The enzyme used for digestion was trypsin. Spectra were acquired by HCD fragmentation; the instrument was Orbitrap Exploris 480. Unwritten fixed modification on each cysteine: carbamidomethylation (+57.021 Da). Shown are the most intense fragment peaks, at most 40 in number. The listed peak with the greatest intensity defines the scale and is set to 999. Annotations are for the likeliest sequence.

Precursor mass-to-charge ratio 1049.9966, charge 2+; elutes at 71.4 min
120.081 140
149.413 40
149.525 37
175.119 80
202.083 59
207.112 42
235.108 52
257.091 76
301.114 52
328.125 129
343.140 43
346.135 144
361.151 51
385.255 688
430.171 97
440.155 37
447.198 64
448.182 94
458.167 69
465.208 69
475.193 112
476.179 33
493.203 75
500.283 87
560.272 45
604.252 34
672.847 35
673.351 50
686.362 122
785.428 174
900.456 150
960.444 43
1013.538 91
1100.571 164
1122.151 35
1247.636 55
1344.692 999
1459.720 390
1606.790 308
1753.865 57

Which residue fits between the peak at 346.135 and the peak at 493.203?
The gap amounts to 147.068; the matching residue is phenylalanine (F) at residue mass 147.068.

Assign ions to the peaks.
120.081 immonium F; 175.119 y1; 202.083 int. SN; 207.112 int. SF-CO; 235.108 int. SF; 328.125 b4-H2O; 346.135 b4; 385.255 y3; 465.208 a5; 475.193 b5-H2O; 476.179 b5-NH3; 493.203 b5; 500.283 y4; 560.272 int. PFSLD; 672.847 y11^2; 673.351 y11^2 13C; 686.362 y5; 785.428 y6; 900.456 y7; 1013.538 y8; 1100.571 y9; 1247.636 y10; 1344.692 y11; 1459.720 y12; 1606.790 y13; 1753.865 y14

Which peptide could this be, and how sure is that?
* GSNSFFDPFSLDVWDPLR	0.99

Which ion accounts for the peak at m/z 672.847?
The peak at m/z 672.847 comes from y11^2, that is, the last 11 residues (PFSLDVWDPLR), charge 2+.

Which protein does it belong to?
SHSP domain-containing protein (HID58_062524, A0ABQ8A1T3, Brassica napus), residues 146 to 163 (other genes whose proteins hold it: 2).

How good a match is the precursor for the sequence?
The m/z calculates to 1049.9971, so the error is -0.5 ppm.

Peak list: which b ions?
b4 and b5.